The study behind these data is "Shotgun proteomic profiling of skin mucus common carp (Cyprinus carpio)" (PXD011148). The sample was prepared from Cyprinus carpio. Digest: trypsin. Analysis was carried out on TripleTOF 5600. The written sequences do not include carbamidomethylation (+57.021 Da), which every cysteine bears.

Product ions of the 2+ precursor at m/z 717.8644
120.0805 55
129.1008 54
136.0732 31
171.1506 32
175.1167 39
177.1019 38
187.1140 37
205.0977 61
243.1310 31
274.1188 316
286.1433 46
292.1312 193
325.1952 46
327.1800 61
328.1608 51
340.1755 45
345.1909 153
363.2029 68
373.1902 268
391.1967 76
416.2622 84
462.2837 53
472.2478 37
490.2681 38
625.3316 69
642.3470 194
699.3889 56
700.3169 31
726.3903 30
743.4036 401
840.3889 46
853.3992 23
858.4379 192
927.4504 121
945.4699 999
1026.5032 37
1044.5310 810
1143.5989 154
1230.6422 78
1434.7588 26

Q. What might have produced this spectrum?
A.
1. GFSVVSDTPELQR, 99%

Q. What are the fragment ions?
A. y8 = 945.4699, y9 = 1044.5310, y6 = 743.4036, b3-H2O = 274.1188, b4-H2O = 373.1902, y5 = 642.3470, b3 = 292.1312, y7 = 858.4379, y10 = 1143.5989, y8-H2O = 927.4504, y3 = 416.2622, y11 = 1230.6422, b4 = 391.1967, y5-NH3 = 625.3316, y6-H2O 2+ = 363.2029, b2 = 205.0977, imm(F) = 120.0805, y1 = 175.1167, a2 = 177.1019, b5 = 490.2681, b5-H2O = 472.2478, y9-H2O = 1026.5032, y6-NH3 = 726.3903

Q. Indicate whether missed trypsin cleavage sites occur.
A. Missed sites: 0.